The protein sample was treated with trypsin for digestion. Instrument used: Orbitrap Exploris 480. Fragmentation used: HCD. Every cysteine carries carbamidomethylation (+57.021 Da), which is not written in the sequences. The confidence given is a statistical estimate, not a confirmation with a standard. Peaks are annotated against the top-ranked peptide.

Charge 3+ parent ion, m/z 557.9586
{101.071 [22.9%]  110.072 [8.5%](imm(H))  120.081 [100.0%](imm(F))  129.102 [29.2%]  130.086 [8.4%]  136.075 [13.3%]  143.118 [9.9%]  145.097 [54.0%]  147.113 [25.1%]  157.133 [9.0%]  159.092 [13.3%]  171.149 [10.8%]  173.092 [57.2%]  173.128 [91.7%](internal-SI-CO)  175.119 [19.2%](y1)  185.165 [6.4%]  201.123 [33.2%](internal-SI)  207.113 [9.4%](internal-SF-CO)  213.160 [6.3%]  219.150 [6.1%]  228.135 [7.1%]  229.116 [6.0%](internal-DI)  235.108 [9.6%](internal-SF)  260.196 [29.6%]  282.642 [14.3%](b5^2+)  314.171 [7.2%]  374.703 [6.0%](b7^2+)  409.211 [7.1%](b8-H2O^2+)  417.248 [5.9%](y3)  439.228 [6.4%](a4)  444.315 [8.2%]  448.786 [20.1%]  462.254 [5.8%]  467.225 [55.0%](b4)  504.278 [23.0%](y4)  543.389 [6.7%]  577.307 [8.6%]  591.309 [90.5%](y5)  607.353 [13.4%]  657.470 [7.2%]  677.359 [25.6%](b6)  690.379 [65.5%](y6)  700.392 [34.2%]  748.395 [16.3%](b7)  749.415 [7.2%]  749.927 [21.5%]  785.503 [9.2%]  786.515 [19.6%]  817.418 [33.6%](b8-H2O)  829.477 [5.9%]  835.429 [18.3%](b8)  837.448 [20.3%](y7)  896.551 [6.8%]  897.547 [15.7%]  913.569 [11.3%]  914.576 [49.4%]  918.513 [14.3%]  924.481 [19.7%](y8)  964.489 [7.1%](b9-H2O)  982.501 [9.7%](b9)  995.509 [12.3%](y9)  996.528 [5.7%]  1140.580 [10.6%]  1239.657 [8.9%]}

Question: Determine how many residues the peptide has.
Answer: Residue count: 15.

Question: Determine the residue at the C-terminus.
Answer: Arginine, written R.

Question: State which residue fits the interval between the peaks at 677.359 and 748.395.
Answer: The peaks are 71.036 apart, matching alanine (A) with residue mass 71.037.

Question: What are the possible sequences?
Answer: HTDIPLASFVSSIER
How sure: 99%

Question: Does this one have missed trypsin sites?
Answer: Missed sites: 0.

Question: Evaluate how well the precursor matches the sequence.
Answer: The theoretical value, m/z 557.9615, yields a relative error of -5.3 ppm.